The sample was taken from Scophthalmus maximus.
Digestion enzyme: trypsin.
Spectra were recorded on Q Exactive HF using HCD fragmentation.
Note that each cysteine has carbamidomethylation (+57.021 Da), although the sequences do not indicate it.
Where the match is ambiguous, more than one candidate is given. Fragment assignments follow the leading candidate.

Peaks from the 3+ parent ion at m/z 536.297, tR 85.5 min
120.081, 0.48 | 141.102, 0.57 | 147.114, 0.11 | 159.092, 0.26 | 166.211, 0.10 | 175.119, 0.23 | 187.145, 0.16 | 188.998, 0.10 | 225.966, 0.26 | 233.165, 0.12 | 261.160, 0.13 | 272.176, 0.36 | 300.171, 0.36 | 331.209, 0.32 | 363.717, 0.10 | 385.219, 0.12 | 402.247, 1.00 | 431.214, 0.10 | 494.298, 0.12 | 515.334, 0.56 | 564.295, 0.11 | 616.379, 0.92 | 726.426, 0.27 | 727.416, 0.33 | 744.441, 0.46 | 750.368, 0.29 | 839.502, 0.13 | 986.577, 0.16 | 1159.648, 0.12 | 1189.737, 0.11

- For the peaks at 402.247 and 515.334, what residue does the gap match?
  It works out to 113.087, which fits leucine or isoleucine (L/I) (residue mass 113.084).

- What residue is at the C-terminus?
  Arginine, written R.

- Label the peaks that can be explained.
  y4 402.247; y6 616.379; y5 515.334; imm. F 120.081; y7 744.441; b2 300.171; a2 272.176; y7-NH3 727.416; y3 331.209; b6 750.368; y7-H2O 726.426; imm. W 159.092; y1 175.119; y9-H2O 986.577; y8-H2O 839.502; int. FL 261.160; y4-NH3 385.219; y11-NH3 1159.648; int. FL-CO 233.165; y7-H2O^2 363.717; b3 431.214

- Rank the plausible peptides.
  LWMTAFLQTIAGVR 99%